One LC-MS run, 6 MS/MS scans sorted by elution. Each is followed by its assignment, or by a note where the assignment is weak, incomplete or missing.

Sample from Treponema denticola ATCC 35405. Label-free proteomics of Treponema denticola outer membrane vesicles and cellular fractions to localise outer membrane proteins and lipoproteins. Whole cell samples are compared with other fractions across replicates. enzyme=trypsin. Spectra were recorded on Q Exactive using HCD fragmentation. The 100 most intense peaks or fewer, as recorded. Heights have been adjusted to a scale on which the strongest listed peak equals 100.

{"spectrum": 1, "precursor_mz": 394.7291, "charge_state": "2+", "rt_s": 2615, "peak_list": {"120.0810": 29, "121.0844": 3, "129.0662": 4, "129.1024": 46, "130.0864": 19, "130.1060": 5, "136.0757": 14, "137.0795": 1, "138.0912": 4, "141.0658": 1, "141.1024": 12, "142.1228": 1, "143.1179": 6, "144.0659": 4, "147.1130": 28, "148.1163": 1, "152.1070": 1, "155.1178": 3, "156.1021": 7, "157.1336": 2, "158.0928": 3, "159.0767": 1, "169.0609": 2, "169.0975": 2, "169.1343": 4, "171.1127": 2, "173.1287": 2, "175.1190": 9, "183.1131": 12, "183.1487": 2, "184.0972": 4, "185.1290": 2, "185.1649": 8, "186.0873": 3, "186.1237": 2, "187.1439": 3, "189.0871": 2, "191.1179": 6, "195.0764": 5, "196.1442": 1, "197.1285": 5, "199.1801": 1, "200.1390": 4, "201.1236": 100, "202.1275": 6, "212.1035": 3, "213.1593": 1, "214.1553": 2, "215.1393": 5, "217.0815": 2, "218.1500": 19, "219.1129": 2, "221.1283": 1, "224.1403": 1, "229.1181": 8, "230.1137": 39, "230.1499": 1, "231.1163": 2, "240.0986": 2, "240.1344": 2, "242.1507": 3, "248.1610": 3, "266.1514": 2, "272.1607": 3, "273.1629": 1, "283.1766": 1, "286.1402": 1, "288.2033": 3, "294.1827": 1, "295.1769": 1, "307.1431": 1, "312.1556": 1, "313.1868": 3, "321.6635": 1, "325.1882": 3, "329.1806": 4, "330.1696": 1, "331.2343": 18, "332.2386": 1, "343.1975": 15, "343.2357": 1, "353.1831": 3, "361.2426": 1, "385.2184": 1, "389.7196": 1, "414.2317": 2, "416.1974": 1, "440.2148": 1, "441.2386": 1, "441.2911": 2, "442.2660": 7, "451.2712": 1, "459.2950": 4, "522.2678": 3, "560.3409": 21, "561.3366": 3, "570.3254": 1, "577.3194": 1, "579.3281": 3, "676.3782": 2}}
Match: DLTQLAK (medium)
Ion assignments:
- 129.1024: y1-H2O
- 130.0864: y1-NH3
- 130.1060: y1-H2O M+1
- 147.1130: y1
- 148.1163: y1 M+1
- 200.1390: y2-H2O
- 201.1236: a2
- 202.1275: a2 M+1
- 218.1500: y2
- 229.1181: b2
- 230.1499: y4++
- 272.1607: y5-NH3++
- 312.1556: b3-H2O
- 313.1868: int QLA
- 325.1882: int LTQ-H2O
- 330.1696: b3
- 331.2343: y3
- 332.2386: y3 M+1
- 343.1975: int LTQ
- 414.2317: int TQLA
- 440.2148: b4-H2O
- 442.2660: y4-NH3
- 459.2950: y4
- 560.3409: y5

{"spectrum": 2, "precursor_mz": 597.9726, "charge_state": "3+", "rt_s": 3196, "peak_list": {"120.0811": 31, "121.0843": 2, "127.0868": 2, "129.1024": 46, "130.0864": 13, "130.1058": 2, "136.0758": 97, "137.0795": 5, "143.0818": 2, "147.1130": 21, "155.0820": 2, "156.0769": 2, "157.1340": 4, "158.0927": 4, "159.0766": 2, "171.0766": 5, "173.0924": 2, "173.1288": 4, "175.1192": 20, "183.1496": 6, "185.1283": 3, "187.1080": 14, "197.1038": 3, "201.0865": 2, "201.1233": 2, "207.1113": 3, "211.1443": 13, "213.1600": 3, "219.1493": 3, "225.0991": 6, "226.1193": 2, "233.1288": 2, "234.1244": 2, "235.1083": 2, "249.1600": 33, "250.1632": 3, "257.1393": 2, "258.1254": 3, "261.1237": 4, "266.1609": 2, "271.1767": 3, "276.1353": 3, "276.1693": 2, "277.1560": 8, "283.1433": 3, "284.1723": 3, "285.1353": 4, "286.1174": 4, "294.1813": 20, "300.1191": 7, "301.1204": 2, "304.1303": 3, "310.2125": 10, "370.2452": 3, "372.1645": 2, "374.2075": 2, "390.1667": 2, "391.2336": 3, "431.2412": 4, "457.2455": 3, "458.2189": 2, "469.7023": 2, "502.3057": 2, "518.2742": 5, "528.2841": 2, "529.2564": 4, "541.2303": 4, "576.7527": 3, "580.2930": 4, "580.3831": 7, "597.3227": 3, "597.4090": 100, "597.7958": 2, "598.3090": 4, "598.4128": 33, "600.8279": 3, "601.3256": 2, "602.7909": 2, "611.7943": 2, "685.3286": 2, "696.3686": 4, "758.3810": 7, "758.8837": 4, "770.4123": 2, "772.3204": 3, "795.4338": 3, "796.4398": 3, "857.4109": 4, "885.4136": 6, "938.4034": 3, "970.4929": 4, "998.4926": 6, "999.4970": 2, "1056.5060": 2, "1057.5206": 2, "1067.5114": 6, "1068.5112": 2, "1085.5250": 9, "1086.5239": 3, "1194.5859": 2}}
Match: YLAEDGRENIISHFK (fairly high)
Ion assignments:
- 120.0811: immonium F
- 121.0843: immonium F M+1
- 129.1024: y1-H2O
- 130.0864: y1-NH3
- 130.1058: y1-H2O M+1
- 136.0758: immonium Y
- 137.0795: immonium Y M+1
- 147.1130: y1
- 157.1340: int LA-CO
- 173.0924: int AE-CO
- 173.1288: int IS-CO
- 185.1283: int LA
- 197.1038: int SH-CO
- 201.0865: int AE
- 201.1233: int IS
- 225.0991: int SH
- 249.1600: a2
- 250.1632: a2 M+1
- 257.1393: int HF-CO
- 276.1693: y2-H2O
- 277.1560: b2
- 285.1353: int HF
- 294.1813: y2
- 372.1645: int SHF
- 431.2412: y3
- 518.2742: y4
- 600.8279: y10++
- 601.3256: y10++ M+1
- 758.3810: y13++
- 758.8837: y13++ M+1
- 970.4929: y8-NH3

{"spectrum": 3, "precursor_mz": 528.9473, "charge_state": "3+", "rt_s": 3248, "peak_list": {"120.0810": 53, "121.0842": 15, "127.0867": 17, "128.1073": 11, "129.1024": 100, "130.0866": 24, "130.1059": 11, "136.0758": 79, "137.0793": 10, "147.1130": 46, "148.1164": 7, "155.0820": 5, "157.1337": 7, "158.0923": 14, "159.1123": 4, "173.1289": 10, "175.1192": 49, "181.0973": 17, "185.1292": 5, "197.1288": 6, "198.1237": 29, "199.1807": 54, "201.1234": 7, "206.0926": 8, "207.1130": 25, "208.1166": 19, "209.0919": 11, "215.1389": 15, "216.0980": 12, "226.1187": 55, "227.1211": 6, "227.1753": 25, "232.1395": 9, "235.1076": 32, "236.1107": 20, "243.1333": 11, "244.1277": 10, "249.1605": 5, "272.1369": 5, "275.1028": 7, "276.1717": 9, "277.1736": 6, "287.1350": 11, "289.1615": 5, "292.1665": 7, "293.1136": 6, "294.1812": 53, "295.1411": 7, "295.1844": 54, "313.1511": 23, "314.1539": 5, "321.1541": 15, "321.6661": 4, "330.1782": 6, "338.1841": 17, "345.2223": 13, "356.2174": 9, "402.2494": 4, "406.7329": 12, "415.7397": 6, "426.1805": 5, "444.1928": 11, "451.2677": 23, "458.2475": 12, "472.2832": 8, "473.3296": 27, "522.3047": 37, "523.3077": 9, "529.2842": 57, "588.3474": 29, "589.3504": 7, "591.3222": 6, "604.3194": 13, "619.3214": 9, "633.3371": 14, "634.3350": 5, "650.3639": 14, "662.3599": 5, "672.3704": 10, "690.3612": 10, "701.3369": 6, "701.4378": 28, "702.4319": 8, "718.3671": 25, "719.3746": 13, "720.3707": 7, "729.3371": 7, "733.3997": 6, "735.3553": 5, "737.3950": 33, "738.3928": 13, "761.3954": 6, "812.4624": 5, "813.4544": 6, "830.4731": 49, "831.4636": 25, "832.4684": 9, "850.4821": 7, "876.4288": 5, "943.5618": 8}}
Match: YKPQSMISQAIYR (high)
Ion assignments:
- 136.0758: immonium Y
- 137.0793: immonium Y M+1
- 158.0923: y1-NH3
- 175.1192: y1
- 287.1350: int SQA
- 292.1665: b2
- 295.1411: int PQS-H2O
- 313.1511: int PQS
- 314.1539: int PQS M+1
- 321.1541: y2-NH3
- 338.1841: y2
- 444.1928: int PQSM
- 451.2677: y3
- 522.3047: y4
- 523.3077: y4 M+1
- 633.3371: y5-NH3
- 634.3350: y5-NH3 M+1
- 650.3639: y5
- 735.3553: b6
- 737.3950: y6
- 738.3928: y6 M+1
- 850.4821: y7

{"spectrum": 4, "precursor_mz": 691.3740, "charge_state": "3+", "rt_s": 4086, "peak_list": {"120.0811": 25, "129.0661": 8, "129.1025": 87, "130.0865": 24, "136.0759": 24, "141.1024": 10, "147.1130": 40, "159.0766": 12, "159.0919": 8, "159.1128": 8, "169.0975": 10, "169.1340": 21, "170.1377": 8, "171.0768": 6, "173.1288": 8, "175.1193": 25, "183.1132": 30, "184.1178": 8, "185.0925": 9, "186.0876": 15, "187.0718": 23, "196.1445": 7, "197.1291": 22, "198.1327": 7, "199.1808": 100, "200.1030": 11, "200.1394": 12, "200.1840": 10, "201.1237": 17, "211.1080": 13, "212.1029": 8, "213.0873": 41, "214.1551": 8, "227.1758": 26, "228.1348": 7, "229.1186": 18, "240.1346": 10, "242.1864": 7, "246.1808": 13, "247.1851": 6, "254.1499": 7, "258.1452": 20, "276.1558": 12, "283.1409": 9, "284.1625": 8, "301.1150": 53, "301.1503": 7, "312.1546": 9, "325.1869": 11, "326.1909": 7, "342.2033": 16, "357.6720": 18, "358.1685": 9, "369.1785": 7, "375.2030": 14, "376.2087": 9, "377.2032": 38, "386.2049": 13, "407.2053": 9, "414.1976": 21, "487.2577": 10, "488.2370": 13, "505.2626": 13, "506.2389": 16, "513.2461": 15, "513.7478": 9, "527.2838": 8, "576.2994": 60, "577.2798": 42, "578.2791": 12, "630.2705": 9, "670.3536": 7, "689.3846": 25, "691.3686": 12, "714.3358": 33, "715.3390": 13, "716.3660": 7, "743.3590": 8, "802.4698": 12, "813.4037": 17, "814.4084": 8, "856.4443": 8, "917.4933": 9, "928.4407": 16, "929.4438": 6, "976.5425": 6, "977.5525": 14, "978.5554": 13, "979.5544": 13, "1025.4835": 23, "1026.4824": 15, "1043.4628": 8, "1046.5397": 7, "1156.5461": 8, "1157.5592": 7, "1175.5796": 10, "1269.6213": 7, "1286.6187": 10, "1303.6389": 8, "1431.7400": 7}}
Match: no peptide assigned

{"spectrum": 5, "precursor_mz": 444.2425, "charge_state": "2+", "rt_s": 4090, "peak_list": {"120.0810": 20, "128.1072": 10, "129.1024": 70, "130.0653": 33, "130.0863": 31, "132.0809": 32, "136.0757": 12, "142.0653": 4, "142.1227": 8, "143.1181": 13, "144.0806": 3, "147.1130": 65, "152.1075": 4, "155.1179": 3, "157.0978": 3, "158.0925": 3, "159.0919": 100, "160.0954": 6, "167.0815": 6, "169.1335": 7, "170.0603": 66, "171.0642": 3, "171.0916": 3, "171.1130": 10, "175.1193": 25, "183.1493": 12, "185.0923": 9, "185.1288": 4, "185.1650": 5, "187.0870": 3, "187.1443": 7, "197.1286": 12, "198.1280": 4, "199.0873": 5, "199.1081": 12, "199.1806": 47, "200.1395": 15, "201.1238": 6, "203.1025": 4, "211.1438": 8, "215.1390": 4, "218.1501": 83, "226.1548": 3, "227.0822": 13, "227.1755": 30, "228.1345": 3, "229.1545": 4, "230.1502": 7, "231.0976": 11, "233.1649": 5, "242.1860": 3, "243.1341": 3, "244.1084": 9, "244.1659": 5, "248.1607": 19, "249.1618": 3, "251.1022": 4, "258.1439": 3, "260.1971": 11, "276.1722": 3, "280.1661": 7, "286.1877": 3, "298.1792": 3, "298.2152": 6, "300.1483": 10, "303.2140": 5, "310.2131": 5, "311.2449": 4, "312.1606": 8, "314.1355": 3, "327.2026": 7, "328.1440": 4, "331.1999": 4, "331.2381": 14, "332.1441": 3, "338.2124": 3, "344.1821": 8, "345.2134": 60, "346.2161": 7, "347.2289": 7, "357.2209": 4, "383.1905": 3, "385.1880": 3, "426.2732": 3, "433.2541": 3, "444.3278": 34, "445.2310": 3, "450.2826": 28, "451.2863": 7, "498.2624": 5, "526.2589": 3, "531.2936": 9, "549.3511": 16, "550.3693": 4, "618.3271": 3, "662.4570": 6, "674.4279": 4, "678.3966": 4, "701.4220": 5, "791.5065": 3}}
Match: WGIWPTK (medium)
Ion assignments:
- 129.1024: y1-H2O
- 130.0863: y1-NH3
- 147.1130: y1
- 159.0919: immonium W
- 160.0954: immonium W M+1
- 230.1502: y2-H2O
- 244.1084: b2
- 248.1607: y2
- 249.1618: y2 M+1
- 327.2026: y3-H2O
- 345.2134: y3
- 346.2161: y3 M+1
- 385.1880: int WPT
- 531.2936: y4

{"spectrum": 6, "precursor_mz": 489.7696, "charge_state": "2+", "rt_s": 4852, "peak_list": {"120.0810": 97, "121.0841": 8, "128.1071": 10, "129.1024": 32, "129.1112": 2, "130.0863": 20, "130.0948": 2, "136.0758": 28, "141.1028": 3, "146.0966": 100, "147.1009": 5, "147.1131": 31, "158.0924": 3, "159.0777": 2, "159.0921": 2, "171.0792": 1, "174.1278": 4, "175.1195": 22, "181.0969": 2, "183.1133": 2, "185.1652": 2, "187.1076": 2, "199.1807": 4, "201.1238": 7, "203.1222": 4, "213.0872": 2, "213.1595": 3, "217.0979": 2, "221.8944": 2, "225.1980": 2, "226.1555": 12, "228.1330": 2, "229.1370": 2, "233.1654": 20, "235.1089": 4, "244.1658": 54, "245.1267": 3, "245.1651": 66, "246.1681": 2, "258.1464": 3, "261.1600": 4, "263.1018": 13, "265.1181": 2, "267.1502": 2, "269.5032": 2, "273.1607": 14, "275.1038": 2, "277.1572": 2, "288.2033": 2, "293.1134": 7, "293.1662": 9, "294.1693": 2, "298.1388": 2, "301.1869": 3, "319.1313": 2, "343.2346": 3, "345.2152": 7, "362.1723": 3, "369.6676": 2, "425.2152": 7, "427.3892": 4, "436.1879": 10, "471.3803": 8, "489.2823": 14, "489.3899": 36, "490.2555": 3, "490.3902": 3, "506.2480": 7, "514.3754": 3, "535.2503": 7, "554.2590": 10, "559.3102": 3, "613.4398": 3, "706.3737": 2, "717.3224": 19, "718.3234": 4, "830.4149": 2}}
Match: no confident match